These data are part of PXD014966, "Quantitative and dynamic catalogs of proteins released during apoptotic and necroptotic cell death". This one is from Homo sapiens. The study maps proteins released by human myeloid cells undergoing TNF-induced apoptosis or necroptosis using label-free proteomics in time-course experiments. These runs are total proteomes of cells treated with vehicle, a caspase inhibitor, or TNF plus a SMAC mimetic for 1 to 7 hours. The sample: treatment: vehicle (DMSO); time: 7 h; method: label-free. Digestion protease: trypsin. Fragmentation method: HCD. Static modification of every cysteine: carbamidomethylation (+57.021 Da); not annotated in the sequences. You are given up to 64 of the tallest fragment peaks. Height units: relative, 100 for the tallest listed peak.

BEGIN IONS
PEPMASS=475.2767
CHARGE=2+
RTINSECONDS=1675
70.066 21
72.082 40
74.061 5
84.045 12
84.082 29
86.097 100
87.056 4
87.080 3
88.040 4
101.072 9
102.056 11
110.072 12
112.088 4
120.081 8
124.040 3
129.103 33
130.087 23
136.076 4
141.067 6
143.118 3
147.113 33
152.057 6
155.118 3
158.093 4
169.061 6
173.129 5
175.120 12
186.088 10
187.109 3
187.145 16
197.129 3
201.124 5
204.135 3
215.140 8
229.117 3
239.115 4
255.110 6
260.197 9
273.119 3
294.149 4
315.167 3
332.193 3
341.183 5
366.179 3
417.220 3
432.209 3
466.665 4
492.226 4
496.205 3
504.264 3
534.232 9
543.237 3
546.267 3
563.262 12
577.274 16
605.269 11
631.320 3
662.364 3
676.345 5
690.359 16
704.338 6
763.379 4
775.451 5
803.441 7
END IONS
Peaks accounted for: imm(L/I) = 86.097 | y1-H2O = 129.103 | y1 = 147.113 | imm(K-NH3) = 84.082 | y1-NH3 = 130.087 | b4 = 577.274 | b5 = 690.359 | imm(E-H2O) = 84.045 | imm(E) = 102.056 | y2 = 260.197 | imm(Q) = 101.072 | b6 = 803.441 | a6 = 775.451 | imm(Y) = 136.076 | imm(R-NH3) = 112.088 | a5 = 662.364
Peptide: RQYELLK, 70%
Neutral mass: 948.539 Da
Likely co-fragmented peptide: RFDDAVVQSDM[Oxidation]K (3+), giving y2 = 294.149 | y4 = 496.205 | b4 = 534.232 | b5 = 605.269 | b6 = 704.338